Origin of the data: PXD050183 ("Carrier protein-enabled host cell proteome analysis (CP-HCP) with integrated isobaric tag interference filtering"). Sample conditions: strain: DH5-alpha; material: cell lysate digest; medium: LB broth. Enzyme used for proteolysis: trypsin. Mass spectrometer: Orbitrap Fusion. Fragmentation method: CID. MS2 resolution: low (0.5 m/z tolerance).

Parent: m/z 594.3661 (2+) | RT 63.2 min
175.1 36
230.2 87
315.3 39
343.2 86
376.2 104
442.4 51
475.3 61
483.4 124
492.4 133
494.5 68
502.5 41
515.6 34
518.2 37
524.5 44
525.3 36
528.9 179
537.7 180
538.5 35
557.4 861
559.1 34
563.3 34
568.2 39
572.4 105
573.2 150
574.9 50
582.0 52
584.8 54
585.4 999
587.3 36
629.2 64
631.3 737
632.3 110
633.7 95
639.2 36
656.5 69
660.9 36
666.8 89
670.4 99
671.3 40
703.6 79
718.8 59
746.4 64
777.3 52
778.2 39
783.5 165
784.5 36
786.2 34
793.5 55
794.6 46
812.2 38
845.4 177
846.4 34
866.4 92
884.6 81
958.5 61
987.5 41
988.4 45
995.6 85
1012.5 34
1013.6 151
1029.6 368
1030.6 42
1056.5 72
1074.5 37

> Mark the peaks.
175.1 is y1, 518.2 is y4, 631.3 is y5, 746.4 is y6, 845.4 is y7, 343.2 is b1, 442.4 is b2, 557.4 is b3, 670.4 is b4, 783.5 is b5, 884.6 is b6, 1013.6 is b7, 866.4 is b6-H2O, 995.6 is b7-H2O, 315.3 is a1, 585.4 is parent-H2O 2+, 632.3 is y5 isotope, 671.3 is b4 isotope, 784.5 is b5 isotope, 846.4 is y7 isotope

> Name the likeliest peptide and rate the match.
{"(tmt)-IVDLLTER": "99%"}

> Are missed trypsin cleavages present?
No.

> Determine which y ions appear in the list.
y1, y4, y5, y6 and y7.

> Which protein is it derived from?
Adenylosuccinate synthetase (purA, P0A7D6), residues 20 to 27.